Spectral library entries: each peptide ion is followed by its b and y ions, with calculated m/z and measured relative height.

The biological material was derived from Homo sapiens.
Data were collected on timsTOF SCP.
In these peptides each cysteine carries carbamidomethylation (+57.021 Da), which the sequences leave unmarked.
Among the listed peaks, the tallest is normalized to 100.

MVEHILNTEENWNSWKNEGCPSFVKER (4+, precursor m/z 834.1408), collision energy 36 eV
266.166 34 y4++
304.162 21 y2
339.700 26 y5++
362.197 4 b6++
383.216 58 y6++
431.743 100 y7++
432.257 47 y3
469.742 22 b8++
497.218 47 b4
511.758 28 y8++
531.325 21 y4
534.263 35 b9++
540.269 27 y9++
598.784 28 b10++
604.790 10 y10++
610.302 60 b5
655.806 23 b11++
661.812 25 y11++
678.393 35 y5
723.386 41 b6
725.859 25 y12++
748.846 53 b12++
765.425 28 y6
805.867 33 b13++
818.899 27 y13++
837.429 23 b7
849.383 14 b14++
862.415 21 y14++
862.478 71 y7
919.436 17 y15++
938.476 20 b8
1012.476 15 y16++
1022.509 14 y8
1063.492 36 b17++
1067.519 20 b9
1069.497 8 y17++
1079.530 18 y9
1134.019 19 y18++
1156.524 22 b19++
1196.562 15 b10
1198.540 8 y19++
1208.573 6 y10
1236.539 19 b20++
1310.604 11 b11

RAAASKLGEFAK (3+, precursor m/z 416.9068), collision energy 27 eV
299.183 74 b3
365.218 72 y3
370.220 35 b4
378.230 83 b8++
440.250 28 y8++
457.252 100 b5
494.261 87 y4
516.285 74 b10++
551.282 10 y5
585.347 69 b6
664.366 53 y6
792.461 60 y7
950.531 30 y9

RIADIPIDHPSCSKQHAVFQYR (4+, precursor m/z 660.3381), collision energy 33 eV
333.700 43 b6++
338.182 53 y2
341.230 50 b3
390.242 54 b7++
456.257 100 b4
460.741 65 y7++
466.241 27 y3
516.285 58 b9++
524.770 36 y8++
569.341 49 b5
613.309 53 y4
632.333 43 y10++
666.393 7 b6
688.343 53 b12++
712.349 53 y11++
712.378 31 y5
731.859 47 b13++
755.865 36 y12++
779.477 41 b7
783.415 62 y6
795.906 7 b14++
804.391 57 y13++
859.936 33 b15++
894.504 14 b8
920.474 50 y7
1013.518 30 b18++
1031.563 31 b9

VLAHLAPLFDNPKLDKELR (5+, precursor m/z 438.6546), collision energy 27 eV
284.197 16 b3
288.203 53 y2
408.261 45 b8++
417.246 55 y3
421.256 18 b4
451.277 56 y7++
499.803 75 y8++
534.340 65 b5
545.341 100 y4
660.367 20 y5
773.452 31 y6
998.599 48 y8

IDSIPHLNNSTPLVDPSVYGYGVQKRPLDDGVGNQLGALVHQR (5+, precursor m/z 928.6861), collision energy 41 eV
316.150 39 b3
429.234 14 b4
440.236 53 y3
447.269 27 y8++
539.305 60 y4
546.278 42 b10++
645.328 24 b12++
652.389 28 y5
663.346 13 b6
674.876 31 y13++
701.870 57 b13++
723.426 29 y6
751.404 49 b14++
776.430 27 b7
780.448 100 y7
808.918 35 b15++
846.445 17 y16++
890.473 10 b8
893.532 19 y8
900.960 40 b17++
1021.590 16 y9
1101.099 14 y20++
1150.633 49 y21++
1192.596 37 b11
1192.655 25 y11
1348.744 24 y13